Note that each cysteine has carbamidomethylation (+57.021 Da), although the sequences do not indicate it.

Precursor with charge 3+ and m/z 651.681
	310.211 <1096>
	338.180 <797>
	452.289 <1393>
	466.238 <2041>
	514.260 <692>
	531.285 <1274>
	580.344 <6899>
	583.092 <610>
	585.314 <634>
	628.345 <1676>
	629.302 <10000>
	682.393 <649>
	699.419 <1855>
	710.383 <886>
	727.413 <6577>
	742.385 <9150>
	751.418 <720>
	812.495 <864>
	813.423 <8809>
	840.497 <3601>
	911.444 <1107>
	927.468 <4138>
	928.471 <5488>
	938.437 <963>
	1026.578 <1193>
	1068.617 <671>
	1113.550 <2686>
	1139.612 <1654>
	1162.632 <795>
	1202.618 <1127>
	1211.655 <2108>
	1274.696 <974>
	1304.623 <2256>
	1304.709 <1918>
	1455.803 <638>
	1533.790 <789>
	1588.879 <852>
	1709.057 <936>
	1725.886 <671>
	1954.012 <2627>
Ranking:
1. PLVAAQFLWNALYQYR (confident, 99%)
Modified residues: none
Chemical formula: C95H137N23O22
Calculated mass: 1952.0309 Da
Cleavages seen: 11 of 15
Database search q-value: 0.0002
Source protein: Protein-lysine N-trimethyltransferase SMYD5 (Smyd5, Q3TYX3)
Location: 53-68
Taxon: Mus musculus
Residues the ladder does not order: P1-V3, Y15-R16
Annotated peaks: 310.21 is b3; 338.18 is y2; 452.29 is b5; 466.24 is y3; 580.34 is b6; 629.30 is y4; 699.42 is a7; 710.38 is b7-NH3; 727.41 is b7; 742.39 is y5; 812.50 is a8; 813.42 is y6; 840.50 is b8; 927.47 is y7; 1026.58 is b9; 1113.55 is y8; 1211.66 is b11; 1725.89 is y14-NH3

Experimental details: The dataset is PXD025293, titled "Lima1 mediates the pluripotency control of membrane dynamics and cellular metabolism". Organism of origin: Mus musculus. Recorded for this sample: treatment: proximity-dependent biotinylation of Lima1 interactors; extract: anti-biotin antibody enrichment of biotinylated peptides. Cleaved with trypsin. MS used: timsTOF Pro. Processing: isotope clusters collapsed and converted to charge 1; other peaks left as measured.